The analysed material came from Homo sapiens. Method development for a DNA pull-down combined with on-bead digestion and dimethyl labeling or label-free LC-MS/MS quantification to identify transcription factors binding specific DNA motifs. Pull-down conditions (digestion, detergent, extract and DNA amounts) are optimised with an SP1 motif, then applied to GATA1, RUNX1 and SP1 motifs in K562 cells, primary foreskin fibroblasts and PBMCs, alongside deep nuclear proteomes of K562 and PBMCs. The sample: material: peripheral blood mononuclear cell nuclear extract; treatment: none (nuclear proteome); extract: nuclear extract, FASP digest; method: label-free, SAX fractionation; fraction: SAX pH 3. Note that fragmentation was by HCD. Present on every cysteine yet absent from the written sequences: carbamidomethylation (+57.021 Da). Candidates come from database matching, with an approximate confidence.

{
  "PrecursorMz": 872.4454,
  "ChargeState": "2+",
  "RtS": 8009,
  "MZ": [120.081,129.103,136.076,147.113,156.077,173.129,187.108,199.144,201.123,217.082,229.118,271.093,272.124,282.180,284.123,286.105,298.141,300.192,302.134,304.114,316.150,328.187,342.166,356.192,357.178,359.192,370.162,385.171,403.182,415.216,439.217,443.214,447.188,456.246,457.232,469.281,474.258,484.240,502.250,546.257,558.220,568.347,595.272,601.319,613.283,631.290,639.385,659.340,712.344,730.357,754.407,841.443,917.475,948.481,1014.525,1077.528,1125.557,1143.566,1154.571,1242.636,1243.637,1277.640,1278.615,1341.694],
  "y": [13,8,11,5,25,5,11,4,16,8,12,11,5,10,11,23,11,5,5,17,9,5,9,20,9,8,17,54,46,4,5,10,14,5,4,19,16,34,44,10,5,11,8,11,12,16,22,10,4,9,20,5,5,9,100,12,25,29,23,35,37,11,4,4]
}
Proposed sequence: VSDTVVEPYN[Deamidated]AVLSIH
ID confidence: firm
Runners-up: none close
PTMs: deamidation on N10 | Elemental formula: C78H122N18O27 | Calculated mass: 1742.8727 Da | Error: +2.0 ppm | Protein match: Tubulin beta-1 chain (TUBB1, Q9H4B7) | Location: 175-190 | Species: Homo sapiens | Precursor neutral mass: 1742.876 Da | Order not fixed by the main ion series: V1-S2, S14-I15
Fragment annotation:
156.077	y1 +H
356.192	y3 +SI
469.281	y4 +L
568.347	y5 +V
639.385	y6 +A
754.407	y7 +N[Deamidated]
917.475	y8 +Y
1014.525	y9 +P
1143.566	y10 +E
1242.636	y11 +V
1341.694	y12 +V
187.108	b2 +VS
302.134	b3 +D
403.182	b4 +T
502.250	b5 +V
601.319	b6 +V
730.357	b7 +E
1125.557	y10-18
284.123	b3-18
385.171	b4-18
484.240	b5-18
712.344	b7-18
474.258	a5
173.129	int TV-28
199.144	int VV
201.123	int TV
217.082	int DT
229.118	int VE
282.180	int TVV-18
286.105	int SDT-18
298.141	int DTV-18
300.192	int TVV
304.114	int SDT
316.150	int DTV
328.187	int VVE
415.216	int DTVV
447.188	int PYN[Deamidated]A
546.257	int PYN[Deamidated]AV
659.340	int PYN[Deamidated]AVL
136.076	imm(Y)
1243.637	y11 M+1